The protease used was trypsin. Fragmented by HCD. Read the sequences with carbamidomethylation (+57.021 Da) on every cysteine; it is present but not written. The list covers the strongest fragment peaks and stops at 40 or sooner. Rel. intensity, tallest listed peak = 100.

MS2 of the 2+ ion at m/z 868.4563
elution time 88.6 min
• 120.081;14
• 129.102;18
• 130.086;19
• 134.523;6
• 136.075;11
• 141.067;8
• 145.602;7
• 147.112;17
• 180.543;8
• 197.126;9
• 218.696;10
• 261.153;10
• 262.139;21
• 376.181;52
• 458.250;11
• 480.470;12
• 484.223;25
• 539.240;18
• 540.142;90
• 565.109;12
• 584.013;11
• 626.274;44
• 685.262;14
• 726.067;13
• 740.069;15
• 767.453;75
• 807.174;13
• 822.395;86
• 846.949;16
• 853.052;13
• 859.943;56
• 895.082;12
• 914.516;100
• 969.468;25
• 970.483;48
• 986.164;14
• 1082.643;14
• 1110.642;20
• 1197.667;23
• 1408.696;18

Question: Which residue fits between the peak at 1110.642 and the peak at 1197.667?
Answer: Delta = 87.025; match: serine (S) (residue mass 87.032).

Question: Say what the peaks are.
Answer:
ion	m/z
b7	914.52
y7	822.40
b6	767.45
parent-NH3²⁺	859.94
y3	376.18
y5	626.27
y8	969.47
b10	1197.67
y2	262.14
b9	1110.64
y1-NH3	130.09
y4	539.24
y1-H2O	129.10
y1	147.11
a9	1082.64
imm F	120.08
imm Y	136.08
int(PV)	197.13

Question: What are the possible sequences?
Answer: (+43.01)-RLNQVIFPVSYNDK
ID confidence: 99%
Not ruled out: -

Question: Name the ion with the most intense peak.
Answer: That peak, m/z 914.516, is b7: the first 7 residues (RLNQVIF), charge 1+.